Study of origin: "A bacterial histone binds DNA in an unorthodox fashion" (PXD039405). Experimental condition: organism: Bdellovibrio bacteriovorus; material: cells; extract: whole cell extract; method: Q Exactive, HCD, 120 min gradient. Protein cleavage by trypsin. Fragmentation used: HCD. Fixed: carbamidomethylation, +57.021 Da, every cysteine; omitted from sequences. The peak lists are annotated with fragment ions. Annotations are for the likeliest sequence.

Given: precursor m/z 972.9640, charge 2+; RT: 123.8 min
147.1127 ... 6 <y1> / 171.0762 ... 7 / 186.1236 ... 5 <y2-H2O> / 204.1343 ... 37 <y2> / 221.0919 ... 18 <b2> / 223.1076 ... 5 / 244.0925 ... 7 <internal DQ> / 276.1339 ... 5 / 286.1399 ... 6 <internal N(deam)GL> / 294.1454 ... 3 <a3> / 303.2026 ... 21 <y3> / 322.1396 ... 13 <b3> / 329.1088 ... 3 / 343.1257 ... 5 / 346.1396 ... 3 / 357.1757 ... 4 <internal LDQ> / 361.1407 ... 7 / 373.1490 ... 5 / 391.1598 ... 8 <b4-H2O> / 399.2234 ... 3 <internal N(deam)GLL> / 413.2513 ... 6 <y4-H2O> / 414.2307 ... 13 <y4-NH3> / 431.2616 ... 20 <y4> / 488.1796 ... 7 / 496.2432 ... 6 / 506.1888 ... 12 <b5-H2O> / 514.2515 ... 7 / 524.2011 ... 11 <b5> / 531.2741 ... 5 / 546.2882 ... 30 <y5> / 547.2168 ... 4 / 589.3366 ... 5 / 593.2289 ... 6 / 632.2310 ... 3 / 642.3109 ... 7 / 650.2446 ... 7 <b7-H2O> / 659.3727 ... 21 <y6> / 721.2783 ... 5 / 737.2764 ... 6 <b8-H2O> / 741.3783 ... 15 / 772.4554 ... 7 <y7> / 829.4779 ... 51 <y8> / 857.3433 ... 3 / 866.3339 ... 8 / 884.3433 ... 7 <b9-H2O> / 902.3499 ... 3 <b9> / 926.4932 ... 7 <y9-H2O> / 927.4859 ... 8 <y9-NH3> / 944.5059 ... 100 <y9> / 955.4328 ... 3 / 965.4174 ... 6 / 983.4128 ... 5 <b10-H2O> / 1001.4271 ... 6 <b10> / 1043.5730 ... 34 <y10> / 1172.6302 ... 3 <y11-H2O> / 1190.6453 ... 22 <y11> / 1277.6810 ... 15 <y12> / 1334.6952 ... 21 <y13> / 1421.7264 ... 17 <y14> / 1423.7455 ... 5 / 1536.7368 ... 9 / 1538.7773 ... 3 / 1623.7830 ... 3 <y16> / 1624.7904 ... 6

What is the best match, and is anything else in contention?
YGTSDSGSFVN(deam)GLLDQVGK
P(correct): 0.99

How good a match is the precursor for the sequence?
Taking 972.9629 as the calculated m/z, the error equals +1.1 ppm.